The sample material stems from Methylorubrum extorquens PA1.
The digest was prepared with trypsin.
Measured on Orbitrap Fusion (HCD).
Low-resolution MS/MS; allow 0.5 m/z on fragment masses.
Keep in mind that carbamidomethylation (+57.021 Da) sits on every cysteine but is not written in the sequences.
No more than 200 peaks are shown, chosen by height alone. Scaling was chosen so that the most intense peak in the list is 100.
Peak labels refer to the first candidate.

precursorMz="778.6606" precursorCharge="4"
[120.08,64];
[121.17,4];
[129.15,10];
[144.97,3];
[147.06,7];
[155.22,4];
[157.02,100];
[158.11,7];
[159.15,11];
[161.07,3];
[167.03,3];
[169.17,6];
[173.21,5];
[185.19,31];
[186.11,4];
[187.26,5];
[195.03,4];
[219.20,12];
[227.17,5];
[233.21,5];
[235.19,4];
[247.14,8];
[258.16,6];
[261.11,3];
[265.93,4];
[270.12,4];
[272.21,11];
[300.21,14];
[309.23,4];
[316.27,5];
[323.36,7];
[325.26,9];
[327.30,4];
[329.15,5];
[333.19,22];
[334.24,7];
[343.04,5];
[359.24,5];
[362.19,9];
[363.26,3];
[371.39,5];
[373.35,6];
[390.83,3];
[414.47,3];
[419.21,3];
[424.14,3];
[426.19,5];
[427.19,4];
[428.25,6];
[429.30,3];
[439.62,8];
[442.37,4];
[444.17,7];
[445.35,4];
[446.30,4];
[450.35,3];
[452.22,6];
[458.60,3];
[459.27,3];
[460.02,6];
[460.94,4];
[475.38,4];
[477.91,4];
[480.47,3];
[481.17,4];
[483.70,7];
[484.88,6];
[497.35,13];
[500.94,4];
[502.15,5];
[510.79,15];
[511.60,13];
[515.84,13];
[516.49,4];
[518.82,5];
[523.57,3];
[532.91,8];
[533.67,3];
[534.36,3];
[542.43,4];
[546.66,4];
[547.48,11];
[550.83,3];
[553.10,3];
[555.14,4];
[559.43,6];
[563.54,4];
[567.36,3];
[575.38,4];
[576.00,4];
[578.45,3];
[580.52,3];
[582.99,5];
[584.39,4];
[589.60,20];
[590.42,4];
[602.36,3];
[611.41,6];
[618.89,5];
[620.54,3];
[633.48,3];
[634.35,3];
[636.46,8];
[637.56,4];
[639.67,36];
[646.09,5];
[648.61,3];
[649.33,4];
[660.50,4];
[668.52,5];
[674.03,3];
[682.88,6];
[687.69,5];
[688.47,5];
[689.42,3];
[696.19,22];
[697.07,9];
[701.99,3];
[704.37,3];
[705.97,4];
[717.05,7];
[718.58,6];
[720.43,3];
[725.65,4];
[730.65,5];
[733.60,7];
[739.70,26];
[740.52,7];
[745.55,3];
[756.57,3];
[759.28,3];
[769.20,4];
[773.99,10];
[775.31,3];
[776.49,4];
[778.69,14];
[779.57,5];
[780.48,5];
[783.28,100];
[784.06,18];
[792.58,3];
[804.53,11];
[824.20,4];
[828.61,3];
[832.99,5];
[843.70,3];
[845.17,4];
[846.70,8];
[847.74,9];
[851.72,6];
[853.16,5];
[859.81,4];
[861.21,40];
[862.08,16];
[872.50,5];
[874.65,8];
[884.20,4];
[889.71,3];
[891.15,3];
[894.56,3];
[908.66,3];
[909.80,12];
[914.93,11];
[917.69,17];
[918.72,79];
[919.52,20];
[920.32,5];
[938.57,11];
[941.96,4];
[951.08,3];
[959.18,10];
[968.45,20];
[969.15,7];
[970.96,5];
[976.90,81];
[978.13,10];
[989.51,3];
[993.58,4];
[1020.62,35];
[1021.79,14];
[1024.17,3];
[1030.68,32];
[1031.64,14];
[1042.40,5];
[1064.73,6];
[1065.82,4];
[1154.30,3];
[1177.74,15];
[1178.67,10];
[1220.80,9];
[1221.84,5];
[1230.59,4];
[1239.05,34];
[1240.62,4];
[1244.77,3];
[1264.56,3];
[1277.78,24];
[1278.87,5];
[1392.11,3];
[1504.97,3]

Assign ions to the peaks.
- imm F, 120.08
- y1-H2O, 129.15
- imm W, 159.15
- b2, 185.19
- a3, 272.21
- b3, 300.21
- y2, 333.19
- b5, 442.37
- y8 2+, 510.79
- b11 2+, 515.84
- b12 2+, 589.60
- b7, 636.46
- b7 iso1, 637.56
- y12 2+, 696.19
- y13 2+, 739.70
- y6, 776.49
- y14 2+, 783.28
- b9, 804.53
- y16 2+, 861.21
- y26 3+, 914.93
- b10, 917.69
- y17 2+, 918.72
- y27 3+, 938.57
- y18-H2O 2+, 959.18
- y18 2+, 968.45
- y28 3+, 976.90
- y8, 1020.62
- y8 iso1, 1021.79
- b11, 1030.68
- b11 iso1, 1031.64
- b12, 1177.74
- b12 iso1, 1178.67
- y10, 1220.80
- y10 iso1, 1221.84
- y23 2+, 1239.05
- y11, 1277.78
- y11 iso1, 1278.87

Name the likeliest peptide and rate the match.
* AIDAAGHPALLFVDGVSSIGSLPFKADEWK, probability 99%

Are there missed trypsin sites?
1, on the C-terminal side of K25.

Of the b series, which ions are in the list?
b2, b3, b5, b7, b9, b10, b11 and b12.

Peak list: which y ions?
y2, y6, y8, y10, y11, y12, y13, y14, y16, y17, y18, y23, y26, y27 and y28.